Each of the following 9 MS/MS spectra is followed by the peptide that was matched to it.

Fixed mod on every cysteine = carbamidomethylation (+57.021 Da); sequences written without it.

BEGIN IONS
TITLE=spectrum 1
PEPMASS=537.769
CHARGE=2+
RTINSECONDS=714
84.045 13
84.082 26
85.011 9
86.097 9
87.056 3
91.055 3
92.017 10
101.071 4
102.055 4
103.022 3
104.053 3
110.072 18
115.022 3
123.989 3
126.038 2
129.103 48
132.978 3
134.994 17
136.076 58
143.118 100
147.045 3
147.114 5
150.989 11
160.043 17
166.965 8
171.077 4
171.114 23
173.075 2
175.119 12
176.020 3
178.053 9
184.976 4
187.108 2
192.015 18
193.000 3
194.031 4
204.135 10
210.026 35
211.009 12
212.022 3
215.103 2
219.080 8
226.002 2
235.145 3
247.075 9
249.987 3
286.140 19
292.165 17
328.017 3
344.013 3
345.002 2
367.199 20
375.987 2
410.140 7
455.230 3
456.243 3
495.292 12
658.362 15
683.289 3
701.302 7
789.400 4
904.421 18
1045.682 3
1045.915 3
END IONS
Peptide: AVDMYKYGK - 0.99
Theoretical neutral mass: 1073.5216 Da
Peak assignments: 84.082 (immonium K-NH3); 104.053 (immonium M); 129.103 (y1-H2O); 136.076 (immonium Y); 143.118 (a2); 147.114 (y1); 171.114 (b2); 187.108 (y2-NH3); 204.135 (y2); 215.103 (internal VD); 219.080 (internal DM-CO); 247.075 (internal DM); 286.140 (b3); 292.165 (internal YK); 367.199 (y3); 410.140 (internal DMY); 455.230 (internal YKY); 495.292 (y4); 658.362 (y5); 789.400 (y6); 904.421 (y7)

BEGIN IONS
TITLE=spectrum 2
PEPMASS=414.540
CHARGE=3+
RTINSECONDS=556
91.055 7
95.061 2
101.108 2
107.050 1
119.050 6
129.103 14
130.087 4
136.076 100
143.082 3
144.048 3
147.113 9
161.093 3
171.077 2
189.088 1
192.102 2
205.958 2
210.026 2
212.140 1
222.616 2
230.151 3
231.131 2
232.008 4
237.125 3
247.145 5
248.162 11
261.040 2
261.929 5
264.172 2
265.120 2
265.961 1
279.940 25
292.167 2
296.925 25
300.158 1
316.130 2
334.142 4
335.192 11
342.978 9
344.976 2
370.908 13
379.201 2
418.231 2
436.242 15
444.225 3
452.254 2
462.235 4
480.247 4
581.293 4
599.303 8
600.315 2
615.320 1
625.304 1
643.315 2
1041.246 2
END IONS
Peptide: KYSTYYTSTK - 0.99
Theoretical neutral mass: 1240.5976 Da
Peak assignments: 101.108 (a1); 129.103 (y1-H2O); 130.087 (y1-NH3); 136.076 (immonium Y); 147.113 (y1); 161.093 (internal ST-CO); 171.077 (internal ST-H2O); 189.088 (internal ST); 230.151 (y2-H2O); 237.125 (internal TY-CO); 248.162 (y2); 264.172 (a2); 265.120 (internal TY); 292.167 (b2); 300.158 (y5^2+); 335.192 (y3); 379.201 (b3); 418.231 (y4-H2O); 436.242 (y4); 452.254 (a4); 462.235 (b4-H2O); 480.247 (b4); 581.293 (y5-H2O); 599.303 (y5); 615.320 (a5); 625.304 (b5-H2O); 643.315 (b5)

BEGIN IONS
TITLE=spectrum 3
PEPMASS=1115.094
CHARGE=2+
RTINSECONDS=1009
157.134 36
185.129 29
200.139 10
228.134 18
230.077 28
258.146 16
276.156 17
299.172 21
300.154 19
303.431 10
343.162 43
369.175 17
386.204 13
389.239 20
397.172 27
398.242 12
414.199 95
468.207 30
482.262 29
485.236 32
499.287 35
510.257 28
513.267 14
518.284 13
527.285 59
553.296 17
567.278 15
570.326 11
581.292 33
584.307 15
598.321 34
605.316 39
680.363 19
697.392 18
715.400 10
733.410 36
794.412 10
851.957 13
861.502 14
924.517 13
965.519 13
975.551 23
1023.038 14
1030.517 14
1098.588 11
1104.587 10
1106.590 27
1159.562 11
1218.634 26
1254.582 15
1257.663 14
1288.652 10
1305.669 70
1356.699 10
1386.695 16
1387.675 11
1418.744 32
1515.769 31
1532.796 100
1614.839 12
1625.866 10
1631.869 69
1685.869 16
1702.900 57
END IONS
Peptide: AIDNLAVNLSNENKKSEIEK - 0.99
Theoretical neutral mass: 2228.1648 Da
Peak assignments: 157.134 (a2); 185.129 (b2); 200.139 (internal NL-CO); 228.134 (internal NL); 230.077 (internal DN); 258.146 (y2-H2O); 276.156 (y2); 299.172 (internal NLA); 300.154 (b3); 343.162 (internal IDN); 386.204 (a4); 389.239 (y3); 397.172 (b4-NH3); 398.242 (internal NLAV); 414.199 (b4); 499.287 (a5); 510.257 (b5-NH3); 518.284 (y4); 527.285 (b5); 570.326 (a6); 581.292 (b6-NH3); 598.321 (b6); 605.316 (y5); 680.363 (b7-NH3); 697.392 (b7); 715.400 (y6-H2O); 733.410 (y6); 794.412 (b8-NH3); 851.957 (y15^2+); 861.502 (y7); 924.517 (b9); 965.519 (y17^2+); 975.551 (y8); 1023.038 (y18^2+); 1104.587 (y9); 1218.634 (y10); 1288.652 (y11-NH3); 1305.669 (y11); 1418.744 (y12); 1515.769 (y13-NH3); 1532.796 (y13); 1614.839 (y14-NH3); 1631.869 (y14); 1685.869 (y15-NH3); 1702.900 (y15)

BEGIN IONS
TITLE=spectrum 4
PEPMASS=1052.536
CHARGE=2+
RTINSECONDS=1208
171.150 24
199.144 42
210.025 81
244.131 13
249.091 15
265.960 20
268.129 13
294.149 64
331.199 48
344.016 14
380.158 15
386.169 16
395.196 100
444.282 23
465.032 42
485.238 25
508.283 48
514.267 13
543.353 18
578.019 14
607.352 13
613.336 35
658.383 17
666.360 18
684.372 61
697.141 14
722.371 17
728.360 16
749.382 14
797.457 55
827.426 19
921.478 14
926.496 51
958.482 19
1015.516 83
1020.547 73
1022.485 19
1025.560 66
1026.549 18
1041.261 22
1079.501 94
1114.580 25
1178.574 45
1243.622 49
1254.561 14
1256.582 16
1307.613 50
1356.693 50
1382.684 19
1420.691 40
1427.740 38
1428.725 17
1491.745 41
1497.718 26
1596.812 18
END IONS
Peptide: VVGNDKALEVGNADDVLTM[Oxidation]K - 0.99
Theoretical neutral mass: 2103.0518 Da
Peak assignments: 171.150 (a2); 199.144 (b2); 244.131 (internal DK); 249.091 (internal TM[Oxidation]); 294.149 (y2); 331.199 (y3-CH4SO); 386.169 (internal VGND); 395.196 (y3); 444.282 (y4-CH4SO); 485.238 (b5); 508.283 (y4); 543.353 (y5-CH4SO); 607.352 (y5); 613.336 (b6); 658.383 (y6-CH4SO); 666.360 (b7-H2O); 684.372 (b7); 722.371 (y6); 797.457 (b8); 926.496 (b9); 958.482 (y9-CH4SO); 1022.485 (y9); 1025.560 (b10); 1079.501 (y10); 1114.580 (y11-CH4SO); 1178.574 (y11); 1243.622 (y12-CH4SO); 1307.613 (y12); 1382.684 (b14); 1420.691 (y13); 1427.740 (y14-CH4SO); 1491.745 (y14); 1497.718 (b15); 1596.812 (b16)

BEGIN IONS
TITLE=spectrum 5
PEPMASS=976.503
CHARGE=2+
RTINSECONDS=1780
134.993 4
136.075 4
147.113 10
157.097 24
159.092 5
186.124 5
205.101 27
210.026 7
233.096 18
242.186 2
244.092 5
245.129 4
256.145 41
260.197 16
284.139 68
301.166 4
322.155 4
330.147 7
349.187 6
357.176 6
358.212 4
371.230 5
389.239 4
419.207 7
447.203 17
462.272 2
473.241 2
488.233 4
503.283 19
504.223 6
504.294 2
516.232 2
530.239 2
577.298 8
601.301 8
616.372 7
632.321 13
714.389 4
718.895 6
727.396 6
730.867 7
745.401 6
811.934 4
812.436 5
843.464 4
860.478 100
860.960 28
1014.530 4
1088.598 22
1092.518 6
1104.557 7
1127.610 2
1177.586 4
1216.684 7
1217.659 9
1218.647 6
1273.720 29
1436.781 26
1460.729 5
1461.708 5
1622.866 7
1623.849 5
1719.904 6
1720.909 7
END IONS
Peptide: TMPWYGKIDPFINELK - 0.99
Theoretical neutral mass: 1950.9914 Da
Peak assignments: 136.075 (immonium Y); 147.113 (y1); 159.092 (immonium W); 186.124 (internal GK); 205.101 (a2); 233.096 (b2); 242.186 (y2-H2O); 244.092 (internal NE); 245.129 (internal PF); 256.145 (internal PW-CO); 260.197 (y2); 284.139 (internal PW); 330.147 (b3); 349.187 (internal YGK); 357.176 (internal INE); 358.212 (internal PFI); 371.230 (y3-H2O); 389.239 (y3); 447.203 (internal PWY); 462.272 (internal YGKI); 473.241 (internal IDPF); 488.233 (a4); 503.283 (y4); 504.223 (internal PWYG); 516.232 (b4); 601.301 (internal PFINE); 616.372 (y5); 632.321 (internal PWYGK); 718.895 (y12^2+); 745.401 (internal PWYGKI); 811.934 (y13^2+); 812.436 (y13^2+ isotope); 843.464 (y7-NH3); 860.478 (y7); 1088.598 (y9); 1092.518 (b9); 1216.684 (y10); 1273.720 (y11); 1436.781 (y12); 1622.866 (y13); 1719.904 (y14); 1720.909 (y14 isotope)

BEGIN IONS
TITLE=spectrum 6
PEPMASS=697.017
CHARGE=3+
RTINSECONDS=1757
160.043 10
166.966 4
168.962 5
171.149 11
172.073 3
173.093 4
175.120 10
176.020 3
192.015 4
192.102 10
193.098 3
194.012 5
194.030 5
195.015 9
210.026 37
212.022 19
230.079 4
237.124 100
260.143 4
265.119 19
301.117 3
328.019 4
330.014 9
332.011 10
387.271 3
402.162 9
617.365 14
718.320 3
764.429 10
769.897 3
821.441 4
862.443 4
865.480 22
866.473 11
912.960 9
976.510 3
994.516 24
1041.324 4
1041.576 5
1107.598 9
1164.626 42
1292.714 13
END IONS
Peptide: TYTANDMKGIETFTEVLR - 0.99
Theoretical neutral mass: 2088.0198 Da
Peak assignments: 173.093 (internal TA); 175.120 (y1); 237.124 (a2); 260.143 (internal MK); 265.119 (b2); 387.271 (y3); 402.162 (internal TAND); 617.365 (y5); 764.429 (y6); 769.897 (y13^2+); 862.443 (y15^2+); 865.480 (y7); 912.960 (y16^2+); 976.510 (y8-H2O); 994.516 (y8); 1107.598 (y9); 1164.626 (y10); 1292.714 (y11)

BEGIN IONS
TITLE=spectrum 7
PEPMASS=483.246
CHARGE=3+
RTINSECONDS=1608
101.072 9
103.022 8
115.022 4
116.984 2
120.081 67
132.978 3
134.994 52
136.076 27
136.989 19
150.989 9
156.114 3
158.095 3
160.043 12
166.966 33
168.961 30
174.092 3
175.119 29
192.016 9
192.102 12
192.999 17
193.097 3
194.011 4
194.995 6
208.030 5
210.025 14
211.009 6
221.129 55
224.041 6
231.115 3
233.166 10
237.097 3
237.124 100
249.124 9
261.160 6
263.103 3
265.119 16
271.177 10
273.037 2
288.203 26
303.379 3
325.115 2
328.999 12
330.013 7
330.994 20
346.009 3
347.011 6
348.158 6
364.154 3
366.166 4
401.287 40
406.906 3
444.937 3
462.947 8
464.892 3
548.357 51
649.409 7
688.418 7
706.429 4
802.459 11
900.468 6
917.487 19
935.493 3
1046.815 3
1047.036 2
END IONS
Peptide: TYTFDNGTFIIR - 0.99
Theoretical neutral mass: 1446.7143 Da
Peak assignments: 120.081 (immonium F); 136.076 (immonium Y); 158.095 (y1-NH3); 175.119 (y1); 221.129 (internal TF-CO); 231.115 (internal TF-H2O); 233.166 (internal FI-CO); 237.124 (a2); 249.124 (internal TF); 261.160 (internal FI); 263.103 (internal FD); 265.119 (b2); 271.177 (y2-NH3); 288.203 (y2); 348.158 (b3-H2O); 364.154 (internal TFD); 366.166 (b3); 401.287 (y3); 548.357 (y4); 649.409 (y5); 688.418 (y6-H2O); 706.429 (y6); 802.459 (y7-H2O); 917.487 (y8-H2O); 935.493 (y8)

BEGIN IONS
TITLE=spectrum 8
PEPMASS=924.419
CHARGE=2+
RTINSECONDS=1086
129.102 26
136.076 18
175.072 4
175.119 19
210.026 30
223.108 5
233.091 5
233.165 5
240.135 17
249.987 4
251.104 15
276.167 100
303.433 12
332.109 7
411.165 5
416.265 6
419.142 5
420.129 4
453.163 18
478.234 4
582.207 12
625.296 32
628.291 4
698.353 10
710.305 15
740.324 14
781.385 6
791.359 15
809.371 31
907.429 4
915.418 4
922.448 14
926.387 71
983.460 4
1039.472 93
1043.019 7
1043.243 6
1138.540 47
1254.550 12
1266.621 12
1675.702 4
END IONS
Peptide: YSSDEKVLGEDFSDTR - 0.99
Theoretical neutral mass: 1846.8221 Da
Peak assignments: 136.076 (immonium Y); 175.072 (internal SS); 175.119 (y1); 223.108 (a2); 233.091 (b2-H2O); 251.104 (b2); 276.167 (y2); 332.109 (internal SDE); 419.142 (internal SSDE); 453.163 (b4); 582.207 (b5); 625.296 (y5); 710.305 (b6); 740.324 (y6); 791.359 (b7-H2O); 809.371 (b7); 915.418 (prec-H2O^2+); 922.448 (b8); 926.387 (y8); 1039.472 (y9); 1138.540 (y10)

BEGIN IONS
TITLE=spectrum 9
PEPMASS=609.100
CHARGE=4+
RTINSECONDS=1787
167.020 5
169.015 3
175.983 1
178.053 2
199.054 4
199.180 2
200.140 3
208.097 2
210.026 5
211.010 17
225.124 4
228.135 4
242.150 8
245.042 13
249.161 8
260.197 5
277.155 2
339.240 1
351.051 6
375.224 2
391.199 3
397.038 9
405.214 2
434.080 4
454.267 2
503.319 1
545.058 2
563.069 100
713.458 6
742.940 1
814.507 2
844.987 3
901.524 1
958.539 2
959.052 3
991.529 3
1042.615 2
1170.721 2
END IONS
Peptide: LQYLNLGFNSIKDITPLKDLK - 0.99
Theoretical neutral mass: 2432.3679 Da
Peak assignments: 225.124 (b2-NH3); 242.150 (b2); 260.197 (y2); 375.224 (y3); 405.214 (b3); 503.319 (y4); 713.458 (y6); 742.940 (y13^2+); 814.507 (y7); 844.987 (y15^2+); 901.524 (y16^2+); 958.539 (y17^2+); 1042.615 (y9); 1170.721 (y10)

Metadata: The protein sample was treated with trypsin for digestion. The instrument in this experiment was Q Exactive HF; ions were fragmented by HCD.